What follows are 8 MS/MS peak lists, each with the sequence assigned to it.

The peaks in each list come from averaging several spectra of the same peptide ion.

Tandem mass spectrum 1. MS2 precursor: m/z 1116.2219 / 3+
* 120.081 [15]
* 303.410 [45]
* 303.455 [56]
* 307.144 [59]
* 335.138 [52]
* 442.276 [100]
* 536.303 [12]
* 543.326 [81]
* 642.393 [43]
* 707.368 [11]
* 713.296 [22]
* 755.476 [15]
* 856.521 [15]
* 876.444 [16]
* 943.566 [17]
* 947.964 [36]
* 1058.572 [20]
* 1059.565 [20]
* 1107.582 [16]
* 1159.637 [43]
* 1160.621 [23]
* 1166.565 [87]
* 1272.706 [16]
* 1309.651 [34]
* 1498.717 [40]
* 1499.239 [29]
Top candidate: SPYSKAEIFSLFAENNM[Oxidation]ELTDSTIVTPGLR
Conf.: fairly confident, 90%
Ions assigned:
* 120.081 [15] (immonium F)
* 303.410 [45] (n/a)
* 303.455 [56] (n/a)
* 307.144 [59] (n/a)
* 335.138 [52] (n/a)
* 442.276 [100] (y4)
* 536.303 [12] (n/a)
* 543.326 [81] (y5)
* 642.393 [43] (y6)
* 707.368 [11] (n/a)
* 713.296 [22] (n/a)
* 755.476 [15] (y7)
* 856.521 [15] (y8)
* 876.444 [16] (b8)
* 943.566 [17] (y9)
* 947.964 [36] (n/a)
* 1058.572 [20] (y10)
* 1059.565 [20] (y10 M+1)
* 1107.582 [16] (n/a)
* 1159.637 [43] (y11)
* 1160.621 [23] (n/a)
* 1166.565 [87] (n/a)
* 1272.706 [16] (y12)
* 1309.651 [34] (n/a)
* 1498.717 [40] (n/a)
* 1499.239 [29] (n/a)

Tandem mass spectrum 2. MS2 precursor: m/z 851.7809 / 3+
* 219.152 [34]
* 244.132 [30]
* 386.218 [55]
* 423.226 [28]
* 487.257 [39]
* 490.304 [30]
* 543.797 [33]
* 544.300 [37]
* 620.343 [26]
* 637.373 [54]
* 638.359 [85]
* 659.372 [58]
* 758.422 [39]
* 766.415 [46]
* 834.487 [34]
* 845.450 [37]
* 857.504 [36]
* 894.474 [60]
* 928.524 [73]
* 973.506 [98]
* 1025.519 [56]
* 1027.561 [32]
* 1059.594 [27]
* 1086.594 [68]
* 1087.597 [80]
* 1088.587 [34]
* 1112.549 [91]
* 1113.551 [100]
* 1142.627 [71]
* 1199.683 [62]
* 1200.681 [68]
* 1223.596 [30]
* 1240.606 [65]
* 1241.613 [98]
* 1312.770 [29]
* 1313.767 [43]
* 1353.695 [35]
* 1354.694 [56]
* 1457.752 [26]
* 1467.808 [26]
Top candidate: RLNQFWQILLQ[Deamidated]SMQEFTTLR
Conf.: confident, 99%
Ions assigned:
* 219.152 [34] (n/a)
* 244.132 [30] (n/a)
* 386.218 [55] (n/a)
* 423.226 [28] (b6^2+)
* 487.257 [39] (b7^2+)
* 490.304 [30] (y4)
* 543.797 [33] (b8^2+)
* 544.300 [37] (b8^2+ M+1)
* 620.343 [26] (y5-17)
* 637.373 [54] (y5)
* 638.359 [85] (n/a)
* 659.372 [58] (b5)
* 758.422 [39] (n/a)
* 766.415 [46] (y6)
* 834.487 [34] (n/a)
* 845.450 [37] (b6)
* 857.504 [36] (n/a)
* 894.474 [60] (y7)
* 928.524 [73] (n/a)
* 973.506 [98] (b7)
* 1025.519 [56] (y8)
* 1027.561 [32] (n/a)
* 1059.594 [27] (n/a)
* 1086.594 [68] (b8)
* 1087.597 [80] (b8 M+1)
* 1088.587 [34] (b8 M+2)
* 1112.549 [91] (y9)
* 1113.551 [100] (y9 M+1)
* 1142.627 [71] (n/a)
* 1199.683 [62] (b9)
* 1200.681 [68] (b9 M+1)
* 1223.596 [30] (y10-18)
* 1240.606 [65] (n/a)
* 1241.613 [98] (y10)
* 1312.770 [29] (b10)
* 1313.767 [43] (b10 M+1)
* 1353.695 [35] (n/a)
* 1354.694 [56] (y11)
* 1457.752 [26] (n/a)
* 1467.808 [26] (n/a)

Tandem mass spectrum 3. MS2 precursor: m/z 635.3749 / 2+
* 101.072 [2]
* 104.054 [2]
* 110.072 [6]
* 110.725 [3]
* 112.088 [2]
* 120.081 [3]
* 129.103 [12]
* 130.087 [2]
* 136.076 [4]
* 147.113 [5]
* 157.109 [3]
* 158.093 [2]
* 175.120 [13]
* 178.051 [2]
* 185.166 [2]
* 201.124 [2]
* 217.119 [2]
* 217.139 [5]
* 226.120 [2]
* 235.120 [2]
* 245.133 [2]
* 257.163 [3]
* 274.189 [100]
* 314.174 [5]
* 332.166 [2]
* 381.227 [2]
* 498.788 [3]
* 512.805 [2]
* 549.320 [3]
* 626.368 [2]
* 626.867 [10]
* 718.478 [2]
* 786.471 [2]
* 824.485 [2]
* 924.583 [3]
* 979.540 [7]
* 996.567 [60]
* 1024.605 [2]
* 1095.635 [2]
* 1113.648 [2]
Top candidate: RLVHLVYDVR
Conf.: fairly confident, 90%
Ions assigned:
* 101.072 [2] (n/a)
* 104.054 [2] (n/a)
* 110.072 [6] (immonium H)
* 110.725 [3] (n/a)
* 112.088 [2] (immonium R-17)
* 120.081 [3] (n/a)
* 129.103 [12] (n/a)
* 130.087 [2] (n/a)
* 136.076 [4] (immonium Y)
* 147.113 [5] (n/a)
* 157.109 [3] (y1-18)
* 158.093 [2] (y1-17)
* 175.120 [13] (y1)
* 178.051 [2] (n/a)
* 185.166 [2] (n/a)
* 201.124 [2] (n/a)
* 217.119 [2] (n/a)
* 217.139 [5] (n/a)
* 226.120 [2] (n/a)
* 235.120 [2] (n/a)
* 245.133 [2] (n/a)
* 257.163 [3] (y2-17)
* 274.189 [100] (y2)
* 314.174 [5] (n/a)
* 332.166 [2] (n/a)
* 381.227 [2] (n/a)
* 498.788 [3] (b8^2+)
* 512.805 [2] (n/a)
* 549.320 [3] (n/a)
* 626.368 [2] (p-18^2+)
* 626.867 [10] (p-17^2+)
* 718.478 [2] (b6)
* 786.471 [2] (n/a)
* 824.485 [2] (n/a)
* 924.583 [3] (n/a)
* 979.540 [7] (b8-17)
* 996.567 [60] (b8)
* 1024.605 [2] (n/a)
* 1095.635 [2] (b9)
* 1113.648 [2] (y9)

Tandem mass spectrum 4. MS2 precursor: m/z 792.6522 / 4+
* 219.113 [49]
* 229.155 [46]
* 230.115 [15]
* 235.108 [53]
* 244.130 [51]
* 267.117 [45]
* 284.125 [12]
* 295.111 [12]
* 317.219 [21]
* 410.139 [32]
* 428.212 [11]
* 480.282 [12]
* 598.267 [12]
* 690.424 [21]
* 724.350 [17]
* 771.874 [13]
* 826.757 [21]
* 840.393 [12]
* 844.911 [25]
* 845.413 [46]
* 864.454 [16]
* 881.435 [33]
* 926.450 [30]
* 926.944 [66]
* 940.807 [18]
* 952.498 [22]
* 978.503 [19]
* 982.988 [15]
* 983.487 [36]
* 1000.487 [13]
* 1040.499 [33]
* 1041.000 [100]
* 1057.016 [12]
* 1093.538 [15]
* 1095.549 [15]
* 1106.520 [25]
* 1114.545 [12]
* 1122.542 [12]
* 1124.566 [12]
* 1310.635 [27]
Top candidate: SFLNDLPTRPGVYLFHGESDTMPLYIGK
Conf.: fairly confident, 90%
Ions assigned:
* 219.113 [49] (n/a)
* 229.155 [46] (n/a)
* 230.115 [15] (n/a)
* 235.108 [53] (b2)
* 244.130 [51] (n/a)
* 267.117 [45] (n/a)
* 284.125 [12] (n/a)
* 295.111 [12] (n/a)
* 317.219 [21] (y3)
* 410.139 [32] (n/a)
* 428.212 [11] (n/a)
* 480.282 [12] (y4)
* 598.267 [12] (n/a)
* 690.424 [21] (y6)
* 724.350 [17] (y13^2+)
* 771.874 [13] (n/a)
* 826.757 [21] (n/a)
* 840.393 [12] (n/a)
* 844.911 [25] (n/a)
* 845.413 [46] (y15-18^2+)
* 864.454 [16] (y23^3+)
* 881.435 [33] (n/a)
* 926.450 [30] (n/a)
* 926.944 [66] (y16-18^2+)
* 940.807 [18] (y25^3+)
* 952.498 [22] (n/a)
* 978.503 [19] (y26^3+)
* 982.988 [15] (n/a)
* 983.487 [36] (n/a)
* 1000.487 [13] (n/a)
* 1040.499 [33] (n/a)
* 1041.000 [100] (n/a)
* 1057.016 [12] (n/a)
* 1093.538 [15] (n/a)
* 1095.549 [15] (n/a)
* 1106.520 [25] (n/a)
* 1114.545 [12] (b20-18^2+)
* 1122.542 [12] (n/a)
* 1124.566 [12] (y10)
* 1310.635 [27] (y12)

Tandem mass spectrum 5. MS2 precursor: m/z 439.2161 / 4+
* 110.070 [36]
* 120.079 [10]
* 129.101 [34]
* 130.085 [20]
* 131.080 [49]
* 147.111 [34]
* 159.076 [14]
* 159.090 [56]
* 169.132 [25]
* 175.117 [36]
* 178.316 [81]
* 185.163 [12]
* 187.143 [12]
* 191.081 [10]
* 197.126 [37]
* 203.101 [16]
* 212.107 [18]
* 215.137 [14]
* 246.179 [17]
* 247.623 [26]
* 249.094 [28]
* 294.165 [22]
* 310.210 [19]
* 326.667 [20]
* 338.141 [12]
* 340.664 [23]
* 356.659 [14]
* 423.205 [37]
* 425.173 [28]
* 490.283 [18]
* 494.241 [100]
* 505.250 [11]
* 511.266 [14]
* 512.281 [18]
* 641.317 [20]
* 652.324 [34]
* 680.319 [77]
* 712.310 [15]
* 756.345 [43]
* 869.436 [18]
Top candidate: SAEHVLTM[Oxidation]LN[Deamidated]EHEVK
Conf.: confident, 99%
Ions assigned:
* 110.070 [36] (immonium H)
* 120.079 [10] (n/a)
* 129.101 [34] (y1-18)
* 130.085 [20] (y1-17)
* 131.080 [49] (a2)
* 147.111 [34] (y1)
* 159.076 [14] (b2)
* 159.090 [56] (n/a)
* 169.132 [25] (n/a)
* 175.117 [36] (n/a)
* 178.316 [81] (n/a)
* 185.163 [12] (n/a)
* 187.143 [12] (n/a)
* 191.081 [10] (n/a)
* 197.126 [37] (n/a)
* 203.101 [16] (n/a)
* 212.107 [18] (n/a)
* 215.137 [14] (n/a)
* 246.179 [17] (y2)
* 247.623 [26] (n/a)
* 249.094 [28] (n/a)
* 294.165 [22] (n/a)
* 310.210 [19] (n/a)
* 326.667 [20] (n/a)
* 338.141 [12] (int AEH)
* 340.664 [23] (n/a)
* 356.659 [14] (n/a)
* 423.205 [37] (n/a)
* 425.173 [28] (b4)
* 490.283 [18] (n/a)
* 494.241 [100] (n/a)
* 505.250 [11] (n/a)
* 511.266 [14] (n/a)
* 512.281 [18] (y4)
* 641.317 [20] (y5)
* 652.324 [34] (n/a)
* 680.319 [77] (n/a)
* 712.310 [15] (n/a)
* 756.345 [43] (y6)
* 869.436 [18] (y7)

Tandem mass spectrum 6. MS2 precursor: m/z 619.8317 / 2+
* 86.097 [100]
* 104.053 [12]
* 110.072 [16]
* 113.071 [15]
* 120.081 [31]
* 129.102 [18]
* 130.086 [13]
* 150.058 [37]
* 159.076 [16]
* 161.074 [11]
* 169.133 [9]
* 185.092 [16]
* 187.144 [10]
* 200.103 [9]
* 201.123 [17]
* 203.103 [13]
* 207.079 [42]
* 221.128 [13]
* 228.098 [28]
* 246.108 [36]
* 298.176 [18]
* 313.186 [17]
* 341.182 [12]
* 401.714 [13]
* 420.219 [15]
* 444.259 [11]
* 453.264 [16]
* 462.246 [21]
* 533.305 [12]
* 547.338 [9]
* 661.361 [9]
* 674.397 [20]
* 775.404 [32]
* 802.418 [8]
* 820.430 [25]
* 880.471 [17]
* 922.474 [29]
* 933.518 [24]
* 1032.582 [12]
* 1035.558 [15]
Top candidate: SGTLPVHQIVGM
Conf.: confident, 99%
Ions assigned:
* 86.097 [100] (immonium L/I)
* 104.053 [12] (immonium M)
* 110.072 [16] (immonium H)
* 113.071 [15] (n/a)
* 120.081 [31] (n/a)
* 129.102 [18] (n/a)
* 130.086 [13] (n/a)
* 150.058 [37] (y1)
* 159.076 [16] (int GT)
* 161.074 [11] (n/a)
* 169.133 [9] (n/a)
* 185.092 [16] (n/a)
* 187.144 [10] (n/a)
* 200.103 [9] (n/a)
* 201.123 [17] (n/a)
* 203.103 [13] (n/a)
* 207.079 [42] (y2)
* 221.128 [13] (n/a)
* 228.098 [28] (b3-18)
* 246.108 [36] (b3)
* 298.176 [18] (n/a)
* 313.186 [17] (n/a)
* 341.182 [12] (b4-18)
* 401.714 [13] (b8-18^2+)
* 420.219 [15] (n/a)
* 444.259 [11] (n/a)
* 453.264 [16] (n/a)
* 462.246 [21] (int PVHQ)
* 533.305 [12] (n/a)
* 547.338 [9] (n/a)
* 661.361 [9] (n/a)
* 674.397 [20] (int PVHQIV)
* 775.404 [32] (n/a)
* 802.418 [8] (b8-18)
* 820.430 [25] (b8)
* 880.471 [17] (y8)
* 922.474 [29] (n/a)
* 933.518 [24] (b9)
* 1032.582 [12] (b10)
* 1035.558 [15] (n/a)

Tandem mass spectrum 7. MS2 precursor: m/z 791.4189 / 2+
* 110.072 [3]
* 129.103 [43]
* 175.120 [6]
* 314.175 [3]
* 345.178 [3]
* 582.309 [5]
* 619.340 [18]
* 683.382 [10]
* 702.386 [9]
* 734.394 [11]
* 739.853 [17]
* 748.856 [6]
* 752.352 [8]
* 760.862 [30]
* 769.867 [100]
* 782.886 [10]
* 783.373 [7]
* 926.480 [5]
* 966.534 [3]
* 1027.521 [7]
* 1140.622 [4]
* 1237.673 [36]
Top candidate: SEKPLTKTDYLMR
Conf.: confident, 99%
Ions assigned:
* 110.072 [3] (n/a)
* 129.103 [43] (n/a)
* 175.120 [6] (y1)
* 314.175 [3] (n/a)
* 345.178 [3] (b3)
* 582.309 [5] (y4)
* 619.340 [18] (y10^2+)
* 683.382 [10] (y11^2+)
* 702.386 [9] (n/a)
* 734.394 [11] (n/a)
* 739.853 [17] (n/a)
* 748.856 [6] (n/a)
* 752.352 [8] (n/a)
* 760.862 [30] (n/a)
* 769.867 [100] (n/a)
* 782.886 [10] (n/a)
* 783.373 [7] (n/a)
* 926.480 [5] (y7)
* 966.534 [3] (n/a)
* 1027.521 [7] (y8)
* 1140.622 [4] (y9)
* 1237.673 [36] (y10)

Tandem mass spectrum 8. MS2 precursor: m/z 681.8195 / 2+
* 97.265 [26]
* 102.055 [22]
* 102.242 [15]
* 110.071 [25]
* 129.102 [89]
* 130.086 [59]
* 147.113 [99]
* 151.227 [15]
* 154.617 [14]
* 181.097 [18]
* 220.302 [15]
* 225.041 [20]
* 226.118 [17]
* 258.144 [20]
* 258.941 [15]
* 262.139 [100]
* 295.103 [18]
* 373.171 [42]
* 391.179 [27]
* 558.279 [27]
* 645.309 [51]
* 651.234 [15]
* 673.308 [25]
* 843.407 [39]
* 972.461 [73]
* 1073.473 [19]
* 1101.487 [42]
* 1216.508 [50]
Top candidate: RIC[Carbamidomethyl]QSPTEEDK
Conf.: confident, 99%
Ions assigned:
* 97.265 [26] (n/a)
* 102.055 [22] (immonium E)
* 102.242 [15] (n/a)
* 110.071 [25] (n/a)
* 129.102 [89] (y1-18)
* 130.086 [59] (y1-17)
* 147.113 [99] (y1)
* 151.227 [15] (n/a)
* 154.617 [14] (n/a)
* 181.097 [18] (n/a)
* 220.302 [15] (n/a)
* 225.041 [20] (n/a)
* 226.118 [17] (n/a)
* 258.144 [20] (n/a)
* 258.941 [15] (n/a)
* 262.139 [100] (y2)
* 295.103 [18] (n/a)
* 373.171 [42] (y3-18)
* 391.179 [27] (y3)
* 558.279 [27] (b4)
* 645.309 [51] (b5)
* 651.234 [15] (n/a)
* 673.308 [25] (p-17^2+)
* 843.407 [39] (b7)
* 972.461 [73] (b8)
* 1073.473 [19] (n/a)
* 1101.487 [42] (b9)
* 1216.508 [50] (b10)

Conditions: The sample comes from Escherichia coli. Fragmentation = HCD.